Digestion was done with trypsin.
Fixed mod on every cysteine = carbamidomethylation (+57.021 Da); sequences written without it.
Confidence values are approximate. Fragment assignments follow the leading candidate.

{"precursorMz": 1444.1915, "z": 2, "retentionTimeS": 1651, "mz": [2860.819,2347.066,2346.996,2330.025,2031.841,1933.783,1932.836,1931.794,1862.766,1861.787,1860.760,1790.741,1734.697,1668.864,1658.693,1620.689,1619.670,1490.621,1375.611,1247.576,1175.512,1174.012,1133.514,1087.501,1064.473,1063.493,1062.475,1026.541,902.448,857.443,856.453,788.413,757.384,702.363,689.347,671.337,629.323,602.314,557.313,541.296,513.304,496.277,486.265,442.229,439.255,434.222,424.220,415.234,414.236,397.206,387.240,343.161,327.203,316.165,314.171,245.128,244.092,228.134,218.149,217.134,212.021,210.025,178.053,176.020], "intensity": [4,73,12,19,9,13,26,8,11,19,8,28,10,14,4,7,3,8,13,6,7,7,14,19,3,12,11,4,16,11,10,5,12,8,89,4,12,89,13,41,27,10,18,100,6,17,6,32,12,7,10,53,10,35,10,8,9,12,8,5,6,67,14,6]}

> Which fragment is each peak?
442.229 b5 | 602.314 y6 | 689.347 y7 | 2347.066 y23 | 343.161 internal VDAG | 541.296 b6 | 316.165 internal PFA | 415.234 internal VPFA | 1790.741 y17 | 513.304 a6 | 1932.836 y19 | 1861.787 y18 | 2330.025 y23-NH3 | 434.222 y4 | 902.448 y9 | 1133.514 y11 | 1375.611 y13 | 228.134 internal AGV | 414.236 a5 | 1062.475 y10 | 314.171 b3 | 856.453 b9 | 244.092 internal NE | 218.149 y2 | 245.128 internal PF | 1174.012 y23++ | 424.220 b5-H2O | 1247.576 y12 | 217.134 internal PF-CO | 788.413 y8 | 1026.541 b11 | 671.337 y7-H2O | 1619.670 y15

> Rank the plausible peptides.
VVDAGVPFAVAAGNEDQNACNVSPASEAK
Confidence in the match: 0.90
Next best: none

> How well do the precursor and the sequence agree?
The calculated value is m/z 1444.1800, and the resulting error is +8.0 ppm.

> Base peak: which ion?
For m/z 442.229, the assignment is b5: the first 5 residues (VVDAG), charge 1+.

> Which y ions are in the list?
y2, y4, y6, y7, y8, y9, y10, y11, y12, y13, y15, y17, y18, y19 and y23.